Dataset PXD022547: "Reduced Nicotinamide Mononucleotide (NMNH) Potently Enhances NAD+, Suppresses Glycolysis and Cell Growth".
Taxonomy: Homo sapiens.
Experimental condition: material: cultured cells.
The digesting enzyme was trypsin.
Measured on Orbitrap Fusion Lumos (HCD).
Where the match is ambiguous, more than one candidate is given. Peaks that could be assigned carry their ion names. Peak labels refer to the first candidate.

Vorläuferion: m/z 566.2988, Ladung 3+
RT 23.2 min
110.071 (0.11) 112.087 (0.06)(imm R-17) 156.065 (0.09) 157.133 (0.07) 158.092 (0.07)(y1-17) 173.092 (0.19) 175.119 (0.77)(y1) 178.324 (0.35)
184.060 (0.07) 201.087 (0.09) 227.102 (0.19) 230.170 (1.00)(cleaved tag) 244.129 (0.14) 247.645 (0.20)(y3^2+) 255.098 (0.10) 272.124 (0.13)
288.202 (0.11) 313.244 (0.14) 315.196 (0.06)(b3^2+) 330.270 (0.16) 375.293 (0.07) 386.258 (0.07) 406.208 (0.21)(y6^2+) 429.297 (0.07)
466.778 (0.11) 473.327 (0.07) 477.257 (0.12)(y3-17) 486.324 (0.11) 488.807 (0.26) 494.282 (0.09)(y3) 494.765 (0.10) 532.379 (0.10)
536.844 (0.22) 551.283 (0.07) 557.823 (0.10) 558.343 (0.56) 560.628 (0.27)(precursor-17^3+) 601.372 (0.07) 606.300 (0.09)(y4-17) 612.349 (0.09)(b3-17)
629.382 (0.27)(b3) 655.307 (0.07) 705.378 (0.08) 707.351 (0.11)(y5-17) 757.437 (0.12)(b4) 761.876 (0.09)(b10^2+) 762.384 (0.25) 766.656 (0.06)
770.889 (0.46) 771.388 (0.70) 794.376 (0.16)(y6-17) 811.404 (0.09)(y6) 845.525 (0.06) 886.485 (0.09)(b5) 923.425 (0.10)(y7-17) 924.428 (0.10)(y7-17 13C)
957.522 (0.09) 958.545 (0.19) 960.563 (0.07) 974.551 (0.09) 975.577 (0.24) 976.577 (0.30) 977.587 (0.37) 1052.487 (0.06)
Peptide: (+229.16)-QAK(+72.02)QESTEYRR (prob. 0.70); or none of these (prob. 0.30)
Observed mass: 1695.875 Da